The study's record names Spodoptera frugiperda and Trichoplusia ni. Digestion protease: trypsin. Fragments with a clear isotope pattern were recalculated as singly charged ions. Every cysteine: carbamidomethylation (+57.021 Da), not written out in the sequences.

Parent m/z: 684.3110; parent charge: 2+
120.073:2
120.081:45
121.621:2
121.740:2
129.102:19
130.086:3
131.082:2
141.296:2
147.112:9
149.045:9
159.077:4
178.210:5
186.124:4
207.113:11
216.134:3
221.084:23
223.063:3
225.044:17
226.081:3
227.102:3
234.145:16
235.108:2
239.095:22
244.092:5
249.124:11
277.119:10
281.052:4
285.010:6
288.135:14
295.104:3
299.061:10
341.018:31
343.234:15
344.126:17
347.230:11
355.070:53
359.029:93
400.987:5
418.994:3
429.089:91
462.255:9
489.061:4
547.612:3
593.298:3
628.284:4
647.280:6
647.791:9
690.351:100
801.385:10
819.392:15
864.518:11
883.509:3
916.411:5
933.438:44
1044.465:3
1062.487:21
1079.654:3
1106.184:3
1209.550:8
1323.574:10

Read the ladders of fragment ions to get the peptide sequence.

The 2+ precursor ion, m/z 684.3110, has neutral mass 1366.607 Da.

y ladder, starting at 19.018 for water plus a proton, read from the C-terminus:
y1 147.112: +128.094 = K
y2 234.145: +87.033 = S
y3 347.230: +113.085 = L/I
y4 462.255: +115.025 = D
y5 593.298: +131.043 = M
y6 690.351: +97.053 = P
y7 819.392: +129.041 = E
y8 933.438: +114.046 = N
y9 1062.487: +129.049 = E
y10 1209.550: +147.063 = F
From the last y ion to the whole peptide (MH+): 158.06 = a gap (could be A + S, or G + T, in either order)

What the steps support is [158.06 Da]FENEPMDLSK; they leave the rest open. L is written for L/I.

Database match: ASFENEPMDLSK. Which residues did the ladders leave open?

Gap 158.06 -> AS (158.069)
Peptide mass: 1366.607 Da (calculated).

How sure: confident, 99%
Ion assignments:
147.112,y1
234.145,y2
347.230,y3
462.255,y4
593.298,y5
690.351,y6
819.392,y7
933.438,y8
1062.487,y9
1209.550,y10
159.077,b2
129.102,y1-H2O
130.086,y1-NH3
216.134,y2-H2O
801.385,y7-H2O
916.411,y8-NH3
1044.465,y9-H2O
288.135,b3-H2O
131.082,a2
344.126,internal PMD
120.081,imm. F